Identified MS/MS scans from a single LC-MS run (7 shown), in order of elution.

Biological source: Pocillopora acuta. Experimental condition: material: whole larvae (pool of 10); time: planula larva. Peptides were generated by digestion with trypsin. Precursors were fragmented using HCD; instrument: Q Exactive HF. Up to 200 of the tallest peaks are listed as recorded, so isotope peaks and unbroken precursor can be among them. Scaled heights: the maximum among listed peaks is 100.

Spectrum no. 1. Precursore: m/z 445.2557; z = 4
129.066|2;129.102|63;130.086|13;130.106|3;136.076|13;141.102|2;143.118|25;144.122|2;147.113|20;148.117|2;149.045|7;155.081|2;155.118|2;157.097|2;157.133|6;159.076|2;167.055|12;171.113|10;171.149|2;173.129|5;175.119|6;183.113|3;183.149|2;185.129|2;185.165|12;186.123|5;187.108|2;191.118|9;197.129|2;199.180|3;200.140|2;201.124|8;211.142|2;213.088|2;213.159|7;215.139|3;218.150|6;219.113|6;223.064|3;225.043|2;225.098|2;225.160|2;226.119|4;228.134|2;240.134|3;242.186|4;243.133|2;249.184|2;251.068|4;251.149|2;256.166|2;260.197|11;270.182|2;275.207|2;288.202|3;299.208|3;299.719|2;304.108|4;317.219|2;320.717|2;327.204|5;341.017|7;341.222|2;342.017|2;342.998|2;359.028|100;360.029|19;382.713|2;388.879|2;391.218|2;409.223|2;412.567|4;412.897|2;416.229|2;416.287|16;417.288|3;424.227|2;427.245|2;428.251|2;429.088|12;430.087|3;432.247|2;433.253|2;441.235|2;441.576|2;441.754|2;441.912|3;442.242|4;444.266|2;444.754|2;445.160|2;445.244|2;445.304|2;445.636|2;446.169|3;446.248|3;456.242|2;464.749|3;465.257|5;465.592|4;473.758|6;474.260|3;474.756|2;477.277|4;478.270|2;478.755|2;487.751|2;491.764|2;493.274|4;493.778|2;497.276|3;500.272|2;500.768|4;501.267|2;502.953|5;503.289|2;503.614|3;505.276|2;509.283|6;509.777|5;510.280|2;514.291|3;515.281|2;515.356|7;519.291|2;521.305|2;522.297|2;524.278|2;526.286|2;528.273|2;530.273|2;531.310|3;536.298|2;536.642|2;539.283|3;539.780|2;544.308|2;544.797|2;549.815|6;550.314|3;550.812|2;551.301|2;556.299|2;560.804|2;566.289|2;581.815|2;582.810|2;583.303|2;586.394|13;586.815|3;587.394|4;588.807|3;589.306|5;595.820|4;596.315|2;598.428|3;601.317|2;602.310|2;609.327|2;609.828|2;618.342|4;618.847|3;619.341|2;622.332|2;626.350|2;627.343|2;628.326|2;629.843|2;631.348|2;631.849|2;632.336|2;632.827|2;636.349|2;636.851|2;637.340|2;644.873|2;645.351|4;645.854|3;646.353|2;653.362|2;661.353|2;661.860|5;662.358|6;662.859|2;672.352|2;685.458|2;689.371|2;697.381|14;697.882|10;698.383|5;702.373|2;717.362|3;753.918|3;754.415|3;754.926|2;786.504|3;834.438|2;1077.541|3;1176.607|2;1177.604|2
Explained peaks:
147.113: y1 +K
260.197: y2 +I
416.287: y4 +GV
515.356: y5 +V
586.394: y6 +A
685.458: y7 +V
786.504: y8 +T
544.308: y15+++
219.113: b2 +FA
589.306: b5 +VRD
632.336: b11++
129.102: y1-H2O
130.086: y1-NH3
242.186: y2-H2O
487.751: b8-H2O++
191.118: a2
130.106: y1-H2O iso1
148.117: y1 iso1
417.288: y4 iso1
587.394: y6 iso1
Peptide candidates:
1. FAVRDM(ox)KQTVAVGVIK (0.98)
Calculated mass: 1776.9920 Da
Error: +0.9 ppm

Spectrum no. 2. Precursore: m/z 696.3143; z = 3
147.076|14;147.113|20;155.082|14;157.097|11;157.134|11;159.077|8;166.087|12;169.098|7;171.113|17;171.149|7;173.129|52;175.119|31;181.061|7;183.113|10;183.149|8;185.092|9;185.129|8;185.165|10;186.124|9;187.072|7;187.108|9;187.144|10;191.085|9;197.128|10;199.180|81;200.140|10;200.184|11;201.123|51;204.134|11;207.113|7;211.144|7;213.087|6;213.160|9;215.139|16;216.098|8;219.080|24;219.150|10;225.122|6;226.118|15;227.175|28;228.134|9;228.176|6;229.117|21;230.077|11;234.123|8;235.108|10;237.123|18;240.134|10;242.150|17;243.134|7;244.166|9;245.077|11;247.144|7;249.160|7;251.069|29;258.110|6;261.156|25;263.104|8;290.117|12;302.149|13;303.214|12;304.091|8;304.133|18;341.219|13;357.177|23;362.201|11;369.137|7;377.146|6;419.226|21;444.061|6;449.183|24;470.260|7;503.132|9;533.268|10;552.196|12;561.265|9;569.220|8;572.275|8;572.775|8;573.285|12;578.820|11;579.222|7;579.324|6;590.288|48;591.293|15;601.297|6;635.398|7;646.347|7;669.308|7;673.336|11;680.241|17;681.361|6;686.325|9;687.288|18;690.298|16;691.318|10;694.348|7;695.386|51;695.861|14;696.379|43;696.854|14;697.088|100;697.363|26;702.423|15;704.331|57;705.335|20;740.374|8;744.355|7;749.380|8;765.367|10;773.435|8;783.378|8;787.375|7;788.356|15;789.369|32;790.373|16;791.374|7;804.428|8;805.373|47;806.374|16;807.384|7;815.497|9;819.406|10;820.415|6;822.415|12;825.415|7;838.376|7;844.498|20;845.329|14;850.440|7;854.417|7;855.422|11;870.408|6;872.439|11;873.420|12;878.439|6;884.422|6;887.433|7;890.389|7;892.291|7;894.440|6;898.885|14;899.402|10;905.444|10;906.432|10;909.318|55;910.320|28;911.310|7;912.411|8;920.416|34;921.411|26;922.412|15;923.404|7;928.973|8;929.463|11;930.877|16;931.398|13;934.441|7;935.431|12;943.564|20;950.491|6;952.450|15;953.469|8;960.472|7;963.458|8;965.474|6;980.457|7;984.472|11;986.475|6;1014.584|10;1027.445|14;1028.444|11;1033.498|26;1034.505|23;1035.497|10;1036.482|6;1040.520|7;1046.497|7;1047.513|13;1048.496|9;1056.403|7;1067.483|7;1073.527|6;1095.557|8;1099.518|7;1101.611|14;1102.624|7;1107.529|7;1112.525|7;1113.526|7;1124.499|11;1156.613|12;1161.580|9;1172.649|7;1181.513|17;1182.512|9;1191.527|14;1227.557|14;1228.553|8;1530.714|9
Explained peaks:
147.113: y1 +K
204.134: y2 +G
261.156: y3 +G
362.201: y4 +T
419.226: y5 +G
533.268: y6 +N
590.288: y7 +G
704.331: y8 +N
805.373: y9 +T
952.450: y10 +F
1067.483: y11 +D
1124.499: y12 +G
1181.513: y13 +G
930.877: y19++
227.175: b2 +II
906.432: b8
963.458: b9 +G
186.124: y2-H2O
187.108: y2-NH3
572.275: y7-H2O
686.325: y8-H2O
787.375: y9-H2O
788.356: y9-NH3
934.441: y10-H2O
935.431: y10-NH3
845.329: y17-NH3++
898.885: y19-CH4SO++
199.180: a2
216.098: int(GTG)
230.077: int(GGD)
302.149: int(PGF)
377.146: int(GGDF)
449.183: int(PGFM[+15.9949])
552.196: int(PGFM[+15.9949]C)
200.184: a2 iso1
228.176: b2 iso1
591.293: y7 iso1
705.335: y8 iso1
806.374: y9 iso1
807.384: y9 iso2
1182.512: y13 iso1
Peptide candidates:
1. IIPGFM[+15.9949]CQGGDFTNGNGTGGK (0.90)
Probably mixed in: DLQLMVEEEQR (2+, m/z 695.34): y1 175.119, b2 229.117, b3 357.177, b4 470.260, y4 561.265, b5 601.297, y6 789.369, y7 920.416, y8 1033.498

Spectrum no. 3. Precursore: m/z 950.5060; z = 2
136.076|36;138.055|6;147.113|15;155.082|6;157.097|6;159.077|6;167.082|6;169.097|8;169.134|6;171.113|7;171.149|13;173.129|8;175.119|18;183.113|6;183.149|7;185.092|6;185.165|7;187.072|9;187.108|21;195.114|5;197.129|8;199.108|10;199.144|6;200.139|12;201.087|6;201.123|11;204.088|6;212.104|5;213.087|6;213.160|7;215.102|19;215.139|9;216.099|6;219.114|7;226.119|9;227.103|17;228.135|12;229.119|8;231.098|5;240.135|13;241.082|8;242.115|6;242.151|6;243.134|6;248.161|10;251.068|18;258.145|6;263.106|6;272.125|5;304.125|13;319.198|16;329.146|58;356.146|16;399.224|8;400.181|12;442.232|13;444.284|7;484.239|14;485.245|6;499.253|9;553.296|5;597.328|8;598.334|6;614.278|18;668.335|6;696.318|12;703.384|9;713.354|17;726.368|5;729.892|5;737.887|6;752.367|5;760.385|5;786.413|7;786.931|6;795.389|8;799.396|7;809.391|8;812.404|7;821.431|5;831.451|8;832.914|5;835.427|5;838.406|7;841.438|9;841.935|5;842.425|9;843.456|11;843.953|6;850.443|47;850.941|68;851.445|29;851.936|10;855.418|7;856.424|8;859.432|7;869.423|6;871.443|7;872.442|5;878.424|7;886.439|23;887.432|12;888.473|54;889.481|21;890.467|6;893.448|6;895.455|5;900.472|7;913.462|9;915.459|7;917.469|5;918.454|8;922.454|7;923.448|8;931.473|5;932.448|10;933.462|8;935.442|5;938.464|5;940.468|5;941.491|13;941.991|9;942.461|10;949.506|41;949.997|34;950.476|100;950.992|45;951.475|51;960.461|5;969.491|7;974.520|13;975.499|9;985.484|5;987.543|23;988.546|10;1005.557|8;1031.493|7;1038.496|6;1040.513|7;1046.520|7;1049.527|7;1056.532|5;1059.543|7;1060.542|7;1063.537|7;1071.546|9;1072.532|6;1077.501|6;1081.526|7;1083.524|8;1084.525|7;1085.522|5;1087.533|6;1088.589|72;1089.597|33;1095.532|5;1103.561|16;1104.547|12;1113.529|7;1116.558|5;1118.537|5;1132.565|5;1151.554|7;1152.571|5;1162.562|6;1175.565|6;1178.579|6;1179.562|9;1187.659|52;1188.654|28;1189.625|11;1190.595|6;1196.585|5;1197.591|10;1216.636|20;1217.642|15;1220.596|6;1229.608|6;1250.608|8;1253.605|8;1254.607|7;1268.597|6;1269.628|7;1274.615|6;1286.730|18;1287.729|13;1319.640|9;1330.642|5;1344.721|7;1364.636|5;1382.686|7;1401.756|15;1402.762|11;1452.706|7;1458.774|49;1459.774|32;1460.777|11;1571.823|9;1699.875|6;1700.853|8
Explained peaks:
147.113: y1 +K
444.284: y4 +PLS
703.384: y6 +CR
831.451: y7 +Q
888.473: y8 +G
987.543: y9 +V
1088.589: y10 +T
1187.659: y11 +V
1286.730: y12 +V
1401.756: y13 +D
1458.774: y14 +G
729.892: y14++
843.456: y16++ +NL
215.102: b2 +DV
329.146: b3 +N
442.232: b4 +L
499.253: b5 +G
614.278: b6 +D
713.354: b7 +V
812.404: b8 +V
913.462: b9 +T
871.443: y8-NH3
1071.546: y10-NH3
696.318: b7-NH3
795.389: b8-NH3
895.455: b9-H2O
187.108: a2
941.491: precursor-H2O++
240.135: int(TVG-H2O)
258.145: int(TVG)
272.125: int(GDV)
400.181: int(NLGD)
843.953: y16++ iso1
872.442: y8-NH3 iso1
889.481: y8 iso1
941.991: precursor-H2O++ iso1
988.546: y9 iso1
1089.597: y10 iso1
1188.654: y11 iso1
1287.729: y12 iso1
1402.762: y13 iso1
1459.774: y14 iso1
1460.777: y14 iso2
Peptide candidates:
1. DVNLGDVVTVGQCRPLSK (0.90)

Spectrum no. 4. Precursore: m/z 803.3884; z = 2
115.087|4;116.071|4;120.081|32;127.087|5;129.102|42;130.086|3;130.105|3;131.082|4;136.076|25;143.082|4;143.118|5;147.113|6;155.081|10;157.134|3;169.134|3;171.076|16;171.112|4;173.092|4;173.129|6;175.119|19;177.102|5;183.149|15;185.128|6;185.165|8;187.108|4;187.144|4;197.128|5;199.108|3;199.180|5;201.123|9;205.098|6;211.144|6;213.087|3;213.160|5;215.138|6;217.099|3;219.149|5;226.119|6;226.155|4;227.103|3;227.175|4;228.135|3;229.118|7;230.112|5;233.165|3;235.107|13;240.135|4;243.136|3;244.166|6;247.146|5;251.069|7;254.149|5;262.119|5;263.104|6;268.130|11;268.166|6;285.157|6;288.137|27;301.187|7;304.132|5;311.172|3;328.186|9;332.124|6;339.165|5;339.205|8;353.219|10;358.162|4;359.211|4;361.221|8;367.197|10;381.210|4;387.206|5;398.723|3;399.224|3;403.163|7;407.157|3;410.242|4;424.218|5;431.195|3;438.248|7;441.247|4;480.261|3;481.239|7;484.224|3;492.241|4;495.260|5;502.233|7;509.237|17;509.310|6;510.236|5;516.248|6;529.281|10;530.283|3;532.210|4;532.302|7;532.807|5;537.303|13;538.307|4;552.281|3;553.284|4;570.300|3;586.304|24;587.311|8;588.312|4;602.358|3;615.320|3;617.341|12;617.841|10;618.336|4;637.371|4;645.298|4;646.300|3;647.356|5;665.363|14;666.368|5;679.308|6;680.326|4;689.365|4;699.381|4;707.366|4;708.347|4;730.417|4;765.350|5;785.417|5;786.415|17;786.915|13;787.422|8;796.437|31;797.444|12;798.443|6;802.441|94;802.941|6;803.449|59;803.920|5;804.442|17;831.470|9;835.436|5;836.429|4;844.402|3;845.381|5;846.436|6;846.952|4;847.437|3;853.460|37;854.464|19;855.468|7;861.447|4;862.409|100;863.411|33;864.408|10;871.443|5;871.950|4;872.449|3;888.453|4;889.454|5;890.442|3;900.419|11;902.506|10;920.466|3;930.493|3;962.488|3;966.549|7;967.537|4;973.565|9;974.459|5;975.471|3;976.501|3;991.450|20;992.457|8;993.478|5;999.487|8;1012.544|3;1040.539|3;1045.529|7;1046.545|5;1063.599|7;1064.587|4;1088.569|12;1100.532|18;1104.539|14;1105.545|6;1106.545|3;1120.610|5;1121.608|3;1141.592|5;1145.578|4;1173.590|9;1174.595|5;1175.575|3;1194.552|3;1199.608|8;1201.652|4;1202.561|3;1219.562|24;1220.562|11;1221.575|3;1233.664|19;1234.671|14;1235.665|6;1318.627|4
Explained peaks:
175.119: y1 +R
361.221: y3 +SV
765.350: y7
862.409: y8 +P
991.450: y9 +E
1104.539: y10 +L
1219.562: y11 +D
1318.627: y12 +V
288.137: b3 +ACL
387.206: b4 +V
502.233: b5 +D
615.320: b6 +L
999.487: b10
844.402: y8-H2O
845.381: y8-NH3
484.224: b5-H2O
359.211: a4
328.186: int(LVD)
358.162: int(DLE)
431.195: int(CLVD)
863.411: y8 iso1
864.408: y8 iso2
992.457: y9 iso1
1105.545: y10 iso1
1106.545: y10 iso2
1220.562: y11 iso1
1221.575: y11 iso2
Peptide candidates:
1. ACLVDLEPGTMDSVR (0.90)

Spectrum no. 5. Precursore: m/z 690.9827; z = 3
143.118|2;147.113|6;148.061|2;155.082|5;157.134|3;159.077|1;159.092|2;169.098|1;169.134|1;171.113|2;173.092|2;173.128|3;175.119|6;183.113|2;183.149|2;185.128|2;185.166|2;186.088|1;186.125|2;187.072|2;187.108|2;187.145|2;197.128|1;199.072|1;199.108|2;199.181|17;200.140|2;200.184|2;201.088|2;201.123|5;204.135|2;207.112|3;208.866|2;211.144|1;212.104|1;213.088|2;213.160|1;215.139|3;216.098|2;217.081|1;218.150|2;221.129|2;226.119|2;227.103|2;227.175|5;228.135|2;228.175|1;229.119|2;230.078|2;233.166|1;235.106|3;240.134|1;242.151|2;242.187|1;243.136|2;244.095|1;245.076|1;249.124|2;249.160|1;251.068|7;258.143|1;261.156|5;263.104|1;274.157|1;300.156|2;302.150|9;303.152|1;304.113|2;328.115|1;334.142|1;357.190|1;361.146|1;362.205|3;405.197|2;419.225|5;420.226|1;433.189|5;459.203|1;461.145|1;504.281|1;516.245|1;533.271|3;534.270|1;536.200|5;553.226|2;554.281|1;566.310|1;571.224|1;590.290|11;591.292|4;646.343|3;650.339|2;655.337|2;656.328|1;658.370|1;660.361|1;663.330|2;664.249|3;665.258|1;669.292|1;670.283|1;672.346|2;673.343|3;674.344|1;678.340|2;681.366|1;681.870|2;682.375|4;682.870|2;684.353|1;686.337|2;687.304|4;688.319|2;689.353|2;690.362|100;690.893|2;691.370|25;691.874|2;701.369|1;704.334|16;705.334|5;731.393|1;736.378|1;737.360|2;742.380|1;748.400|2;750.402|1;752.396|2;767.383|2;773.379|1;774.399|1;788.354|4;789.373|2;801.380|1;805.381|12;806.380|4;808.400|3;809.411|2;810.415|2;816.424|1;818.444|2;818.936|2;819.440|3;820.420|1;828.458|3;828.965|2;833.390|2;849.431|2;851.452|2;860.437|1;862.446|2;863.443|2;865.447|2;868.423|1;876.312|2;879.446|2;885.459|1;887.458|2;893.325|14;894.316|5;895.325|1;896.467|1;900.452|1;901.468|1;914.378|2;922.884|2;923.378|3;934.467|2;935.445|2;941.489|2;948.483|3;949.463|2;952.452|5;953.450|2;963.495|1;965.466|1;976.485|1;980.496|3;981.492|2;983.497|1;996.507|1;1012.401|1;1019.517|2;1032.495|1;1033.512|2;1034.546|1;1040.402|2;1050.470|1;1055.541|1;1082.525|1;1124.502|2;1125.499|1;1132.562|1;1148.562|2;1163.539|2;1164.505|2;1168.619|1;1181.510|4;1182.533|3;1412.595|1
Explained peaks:
147.113: y1 +K
204.135: y2 +G
261.156: y3 +G
362.205: y4 +T
419.225: y5 +G
533.271: y6 +N
590.290: y7 +G
704.334: y8 +N
805.381: y9 +T
952.452: y10 +F
1124.502: y12 +GD
1181.510: y13 +G
1412.595: y15 +CQ
922.884: y19++
227.175: b2 +II
186.125: y2-H2O
187.108: y2-NH3
173.092: y4-NH3++
516.245: y6-NH3
687.304: y8-NH3
788.354: y9-NH3
1164.505: y13-NH3
914.378: y19-NH3++
199.181: a2
216.098: int(GTG)
230.078: int(GGD)
302.150: int(PGF)
433.189: int(PGFM)
536.200: int(PGFMC)
200.184: a2 iso1
303.152: int(PGF) iso1
420.226: y5 iso1
534.270: y6 iso1
591.292: y7 iso1
705.334: y8 iso1
806.380: y9 iso1
923.378: y19++ iso1
953.450: y10 iso1
1125.499: y12 iso1
Peptide candidates:
1. IIPGFMCQGGDFTNGNGTGGK (0.90)
Probably mixed in: YAEAEAMIESLR (2+, m/z 691.83): y1 175.119, b2 235.106, y4 504.281, y6 748.400, y7 819.440, y8 948.483, y9 1019.517, y10 1148.562

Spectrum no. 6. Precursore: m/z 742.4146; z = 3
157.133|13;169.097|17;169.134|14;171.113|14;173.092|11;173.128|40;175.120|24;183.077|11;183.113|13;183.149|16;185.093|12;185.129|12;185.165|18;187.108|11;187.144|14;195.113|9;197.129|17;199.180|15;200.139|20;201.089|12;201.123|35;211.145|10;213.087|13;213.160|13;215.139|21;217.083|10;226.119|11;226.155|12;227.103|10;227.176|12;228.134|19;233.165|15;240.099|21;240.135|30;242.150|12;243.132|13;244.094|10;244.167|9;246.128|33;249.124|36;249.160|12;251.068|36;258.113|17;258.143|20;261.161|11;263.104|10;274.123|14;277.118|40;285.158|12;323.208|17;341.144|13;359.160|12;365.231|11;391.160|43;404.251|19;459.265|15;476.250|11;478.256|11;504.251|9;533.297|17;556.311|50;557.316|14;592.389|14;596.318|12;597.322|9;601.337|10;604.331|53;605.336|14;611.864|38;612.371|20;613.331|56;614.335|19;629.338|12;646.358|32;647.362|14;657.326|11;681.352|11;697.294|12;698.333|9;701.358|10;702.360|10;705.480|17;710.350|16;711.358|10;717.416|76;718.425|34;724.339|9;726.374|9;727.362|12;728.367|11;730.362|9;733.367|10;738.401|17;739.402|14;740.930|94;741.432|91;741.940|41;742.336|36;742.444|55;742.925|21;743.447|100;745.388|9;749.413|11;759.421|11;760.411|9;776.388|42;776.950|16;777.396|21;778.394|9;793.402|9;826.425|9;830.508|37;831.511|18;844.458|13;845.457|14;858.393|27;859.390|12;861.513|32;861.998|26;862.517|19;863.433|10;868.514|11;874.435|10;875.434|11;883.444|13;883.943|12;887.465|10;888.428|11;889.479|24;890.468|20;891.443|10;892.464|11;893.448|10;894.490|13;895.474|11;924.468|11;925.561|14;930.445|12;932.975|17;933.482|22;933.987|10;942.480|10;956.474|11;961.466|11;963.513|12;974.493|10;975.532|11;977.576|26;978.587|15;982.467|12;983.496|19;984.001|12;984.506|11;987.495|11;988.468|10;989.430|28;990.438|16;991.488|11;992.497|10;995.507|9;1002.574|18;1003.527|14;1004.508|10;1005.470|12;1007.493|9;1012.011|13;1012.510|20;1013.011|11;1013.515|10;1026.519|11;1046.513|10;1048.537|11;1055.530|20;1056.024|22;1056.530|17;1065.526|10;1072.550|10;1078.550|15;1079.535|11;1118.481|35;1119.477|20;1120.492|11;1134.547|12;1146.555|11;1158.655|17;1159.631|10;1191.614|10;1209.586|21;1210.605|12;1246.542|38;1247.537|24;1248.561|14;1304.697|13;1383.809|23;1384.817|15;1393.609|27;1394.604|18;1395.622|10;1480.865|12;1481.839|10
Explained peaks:
459.265: y5
556.311: y6 +P
613.331: y7 +G
776.388: y8 +Y
889.479: y9 +L
1002.574: y10 +L
1158.655: y12 +GV
1383.809: y14 +PK
1480.865: y15 +P
861.513: y18++ +GIA
277.118: b2 +FE
391.160: b3 +N
504.251: b4 +L
745.388: b7 +GIA
187.108: y2-NH3
173.092: y4-NH3++
657.326: b6-NH3
249.124: a2
476.250: a4
557.316: y6 iso1
614.335: y7 iso1
777.396: y8 iso1
778.394: y8 iso2
1384.817: y14 iso1
Peptide candidates:
1. FENLGIAPPKGVLLYGPPGTGK (0.99)
Calculated mass: 2224.2256 Da
Error: -1.6 ppm
Protein match: AAA+ ATPase domain-containing protein (pdam_00003180, A0A3M6UAY9)

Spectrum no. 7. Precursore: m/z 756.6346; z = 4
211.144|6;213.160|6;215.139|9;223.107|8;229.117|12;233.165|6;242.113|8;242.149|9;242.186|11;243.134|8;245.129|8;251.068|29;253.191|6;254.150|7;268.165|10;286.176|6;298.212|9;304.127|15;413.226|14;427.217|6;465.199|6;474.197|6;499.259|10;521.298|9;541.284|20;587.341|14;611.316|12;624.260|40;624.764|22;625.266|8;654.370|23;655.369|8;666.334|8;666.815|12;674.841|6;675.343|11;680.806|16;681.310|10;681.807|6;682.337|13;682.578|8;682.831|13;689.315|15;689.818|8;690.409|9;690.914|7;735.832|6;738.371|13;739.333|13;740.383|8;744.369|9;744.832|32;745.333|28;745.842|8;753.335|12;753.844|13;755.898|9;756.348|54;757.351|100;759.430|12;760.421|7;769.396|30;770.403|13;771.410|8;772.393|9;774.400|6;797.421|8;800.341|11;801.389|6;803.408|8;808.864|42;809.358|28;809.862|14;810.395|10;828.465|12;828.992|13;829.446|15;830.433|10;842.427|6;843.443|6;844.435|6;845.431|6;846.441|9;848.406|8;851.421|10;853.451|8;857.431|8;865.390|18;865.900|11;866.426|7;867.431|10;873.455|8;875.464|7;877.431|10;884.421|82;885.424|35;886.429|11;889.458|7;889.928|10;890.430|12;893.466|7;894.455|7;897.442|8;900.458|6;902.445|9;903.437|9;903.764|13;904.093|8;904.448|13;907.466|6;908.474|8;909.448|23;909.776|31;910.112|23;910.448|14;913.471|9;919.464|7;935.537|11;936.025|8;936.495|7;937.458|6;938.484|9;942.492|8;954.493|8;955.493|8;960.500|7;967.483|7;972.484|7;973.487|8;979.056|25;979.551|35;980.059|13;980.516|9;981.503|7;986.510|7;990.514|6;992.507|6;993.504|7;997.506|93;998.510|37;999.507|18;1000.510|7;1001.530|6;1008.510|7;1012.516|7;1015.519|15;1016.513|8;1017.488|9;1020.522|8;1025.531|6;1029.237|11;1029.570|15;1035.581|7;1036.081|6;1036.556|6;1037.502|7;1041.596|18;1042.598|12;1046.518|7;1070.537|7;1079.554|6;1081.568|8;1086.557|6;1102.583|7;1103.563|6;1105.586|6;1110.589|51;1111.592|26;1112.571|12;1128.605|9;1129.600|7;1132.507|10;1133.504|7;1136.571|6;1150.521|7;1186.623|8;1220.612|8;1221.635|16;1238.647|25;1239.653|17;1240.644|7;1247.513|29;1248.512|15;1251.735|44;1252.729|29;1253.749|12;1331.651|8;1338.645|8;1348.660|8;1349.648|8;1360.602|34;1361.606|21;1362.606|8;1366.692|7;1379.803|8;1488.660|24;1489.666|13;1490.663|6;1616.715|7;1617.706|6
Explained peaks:
413.226: y3 +THR
541.284: y4 +Q
654.370: y5 +I
769.396: y6 +D
884.421: y7 +D
997.506: y8 +L
499.259: y8++
1110.589: y9 +L
1238.647: y10 +Q
1366.692: y11 +Q
909.448: y23+++
298.212: b3 +ALI
1070.537: b19++
1221.635: y10-NH3
611.316: y10-NH3++
675.343: y11-NH3++
1008.510: precursor+++
427.217: int(PSLE)
655.369: y5 iso1
770.403: y6 iso1
771.410: y6 iso2
885.424: y7 iso1
886.429: y7 iso2
909.776: y23+++ iso1
910.112: y23+++ iso2
910.448: y23+++ iso3
998.510: y8 iso1
999.507: y8 iso2
1000.510: y8 iso3
1111.592: y9 iso1
1239.653: y10 iso1
Peptide candidates:
1. ALIPSLEGRFDDDDLQQLLDDIQTHR (0.90)
Calculated mass: 3022.4996 Da
Error: +3.2 ppm